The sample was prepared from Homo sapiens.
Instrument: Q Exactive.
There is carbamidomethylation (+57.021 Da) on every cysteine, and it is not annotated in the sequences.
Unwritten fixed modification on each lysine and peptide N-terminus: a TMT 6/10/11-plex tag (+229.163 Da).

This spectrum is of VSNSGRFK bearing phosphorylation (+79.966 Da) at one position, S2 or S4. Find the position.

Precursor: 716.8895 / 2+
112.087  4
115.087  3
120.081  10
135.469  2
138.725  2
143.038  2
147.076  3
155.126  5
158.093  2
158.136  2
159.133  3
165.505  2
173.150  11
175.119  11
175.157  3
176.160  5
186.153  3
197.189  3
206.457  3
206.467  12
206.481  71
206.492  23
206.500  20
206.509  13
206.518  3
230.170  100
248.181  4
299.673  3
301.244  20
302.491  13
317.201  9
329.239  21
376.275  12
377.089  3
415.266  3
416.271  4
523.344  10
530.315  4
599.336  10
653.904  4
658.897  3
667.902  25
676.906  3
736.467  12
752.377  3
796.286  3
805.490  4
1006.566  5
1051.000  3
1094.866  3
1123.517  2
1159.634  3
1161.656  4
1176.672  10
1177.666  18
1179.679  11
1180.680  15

Localization to S4 is in line with b2 at 416.271 and b3 at 530.315; localization to S2 is not. The site turns out to be S4: VSNS(+79.97)GRFK.

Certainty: 99%
Explained peaks:
112.09 → R-NH3 immonium
120.08 → F immonium
230.17 → whole tag
301.24 → a1
329.24 → b1
376.28 → y1
416.27 → b2
523.34 → y2
530.32 → b3
599.34 → b4-H3PO4
667.90 → p-H3PO4++
736.47 → y4
805.49 → y5-H3PO4
1006.57 → y7-H3PO4